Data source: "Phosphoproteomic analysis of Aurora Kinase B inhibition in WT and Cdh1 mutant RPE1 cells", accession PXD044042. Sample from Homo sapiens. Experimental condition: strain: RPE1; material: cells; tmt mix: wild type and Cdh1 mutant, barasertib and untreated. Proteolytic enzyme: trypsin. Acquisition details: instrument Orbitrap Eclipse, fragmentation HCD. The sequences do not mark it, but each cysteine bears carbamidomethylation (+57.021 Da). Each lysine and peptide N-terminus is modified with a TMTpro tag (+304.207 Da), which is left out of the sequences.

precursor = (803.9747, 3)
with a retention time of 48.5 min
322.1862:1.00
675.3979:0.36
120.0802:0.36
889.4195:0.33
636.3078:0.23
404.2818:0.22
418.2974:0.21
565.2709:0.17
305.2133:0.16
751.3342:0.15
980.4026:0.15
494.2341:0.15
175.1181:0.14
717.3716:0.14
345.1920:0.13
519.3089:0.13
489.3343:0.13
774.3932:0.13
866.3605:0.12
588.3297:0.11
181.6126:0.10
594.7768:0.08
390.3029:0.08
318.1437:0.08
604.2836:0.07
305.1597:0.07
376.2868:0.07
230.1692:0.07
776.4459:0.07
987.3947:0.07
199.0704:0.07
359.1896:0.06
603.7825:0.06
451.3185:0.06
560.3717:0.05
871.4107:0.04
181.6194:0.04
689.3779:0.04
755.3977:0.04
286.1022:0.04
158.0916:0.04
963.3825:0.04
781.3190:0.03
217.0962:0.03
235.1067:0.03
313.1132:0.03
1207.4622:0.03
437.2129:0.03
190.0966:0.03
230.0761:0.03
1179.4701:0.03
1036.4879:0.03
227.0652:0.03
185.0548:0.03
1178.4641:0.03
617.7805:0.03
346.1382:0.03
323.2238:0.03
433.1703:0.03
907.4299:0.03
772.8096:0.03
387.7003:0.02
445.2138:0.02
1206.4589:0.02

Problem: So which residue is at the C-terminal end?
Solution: That is arginine (R).

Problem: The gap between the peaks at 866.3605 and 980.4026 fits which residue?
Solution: With a residue mass of 114.0429, asparagine (N) matches the gap of 114.0421.

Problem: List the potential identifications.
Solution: VDS[Phospho]EGDFS[Phospho]ENDDAAGDFR [0.99]

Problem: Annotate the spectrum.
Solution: 120.0802 imm. F | 158.0916 y1-NH3 | 175.1181 y1 | 230.0761 int(ND) | 305.1597 y2-NH3 | 305.2133 tag ion | 322.1862 y2 | 376.2868 a1 | 404.2818 b1 | 437.2129 y3 | 494.2341 y4 | 519.3089 b2 | 565.2709 y5 | 588.3297 b3-H3PO4 | 636.3078 y6 | 717.3716 b4-H3PO4 | 751.3342 y7 | 774.3932 b5-H3PO4 | 866.3605 y8 | 889.4195 b6-H3PO4 | 963.3825 y9-NH3 | 980.4026 y9 | 987.3947 b6 | 1036.4879 b7-H3PO4 | 1178.4641 y11-H3PO4 | 1179.4701 y11-H3PO4+i

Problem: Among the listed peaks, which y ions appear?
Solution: y1, y2, y3, y4, y5, y6, y7, y8 and y9.

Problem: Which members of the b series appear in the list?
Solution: b1, b2 and b6.

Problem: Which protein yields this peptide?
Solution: A-kinase anchor protein 8 (AKAP8, O43823), residues 321 to 338.